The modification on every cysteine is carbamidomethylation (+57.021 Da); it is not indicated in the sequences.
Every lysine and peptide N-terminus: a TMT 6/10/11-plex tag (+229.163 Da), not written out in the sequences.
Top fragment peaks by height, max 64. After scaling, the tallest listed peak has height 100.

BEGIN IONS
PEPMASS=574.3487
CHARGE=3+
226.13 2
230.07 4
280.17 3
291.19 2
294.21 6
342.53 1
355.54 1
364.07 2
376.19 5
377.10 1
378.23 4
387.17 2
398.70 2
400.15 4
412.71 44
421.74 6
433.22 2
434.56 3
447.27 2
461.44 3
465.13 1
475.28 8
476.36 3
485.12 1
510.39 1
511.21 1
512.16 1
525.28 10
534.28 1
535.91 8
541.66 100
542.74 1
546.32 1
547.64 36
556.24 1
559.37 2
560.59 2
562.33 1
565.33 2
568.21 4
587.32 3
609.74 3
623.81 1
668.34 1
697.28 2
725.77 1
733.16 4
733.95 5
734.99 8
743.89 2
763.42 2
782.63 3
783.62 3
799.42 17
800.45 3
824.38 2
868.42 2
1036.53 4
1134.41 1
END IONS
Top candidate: KPAS(ph)PQVVK
Chance of being right: 99%
Modifications: phosphorylation on S4; Calculated monoisotopic mass: 1720.0257 Da; Bond coverage: 5 of 8; Protein match: G protein-regulated inducer of neurite outgrowth 3 (GPRIN3, Q6ZVF9); Residues: 539-547; Protein's organism: Homo sapiens; Precursor neutral mass: 1720.024 Da
Identified fragments:
- b(1)++, 294.21
- y(1), 376.19
- y(1) M+1, 377.10
- b(3)++, 378.23
- y(5)++, 400.15
- b(4)-H3PO4++, 412.71
- y(6)-H3PO4++, 434.56
- b(5)-H3PO4++, 461.44
- y(2), 475.28
- y(2) M+1, 476.36
- b(6)-H3PO4++, 525.28
- p-H3PO4+++, 541.66
- b(1), 587.32
- y(5), 799.42
- y(5) M+1, 800.45
- b(4)-H3PO4, 824.38
- y(6)-H3PO4, 868.42
- y(8)-H3PO4, 1036.53

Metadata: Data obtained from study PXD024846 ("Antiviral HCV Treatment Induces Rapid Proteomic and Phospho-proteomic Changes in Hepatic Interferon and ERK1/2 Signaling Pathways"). Sampled organism(s): Homo sapiens. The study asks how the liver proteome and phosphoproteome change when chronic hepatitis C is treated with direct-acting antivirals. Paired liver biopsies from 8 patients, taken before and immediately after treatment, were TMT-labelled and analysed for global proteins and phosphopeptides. The measurements were made on Orbitrap Fusion. The fragment scans are low resolution (about ±0.5 m/z).